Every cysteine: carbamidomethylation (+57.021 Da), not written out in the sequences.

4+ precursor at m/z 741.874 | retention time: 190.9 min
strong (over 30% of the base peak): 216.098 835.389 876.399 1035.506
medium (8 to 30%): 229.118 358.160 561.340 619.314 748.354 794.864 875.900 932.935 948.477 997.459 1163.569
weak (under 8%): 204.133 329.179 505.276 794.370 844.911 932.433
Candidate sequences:
1) SQLGAVQNRFDSTVANLQSISENSTAAR, 90%
PTMs: none; Share of listed intensity explained: 64%; Backbone bonds with an ion: 10 of 27; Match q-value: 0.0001; Protein: Flagellin (fliC, Q88ES5); Protein positions: 616-643; Taxon: Pseudomonas putida; Order not shown by the fragments: S1-Q2, G4-N16, S24-R28
Assigned peaks:
835.389: y8
216.098: b2
1035.506: y10
619.314: y6
997.459: y19-NH3++
748.354: y7
948.477: y9
1163.569: y11
329.179: b3
505.276: y5
844.911: b16++

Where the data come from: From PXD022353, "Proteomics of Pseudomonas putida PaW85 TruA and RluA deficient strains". Source species: Pseudomonas putida KT2440. Sample conditions: strain: PaW85 (KT2440 isogenic); material: whole cells; genotype: wild type; medium: M9 glucose + casamino acids; time: mid-log phase. Digested with trypsin. Run on LTQ Orbitrap XL.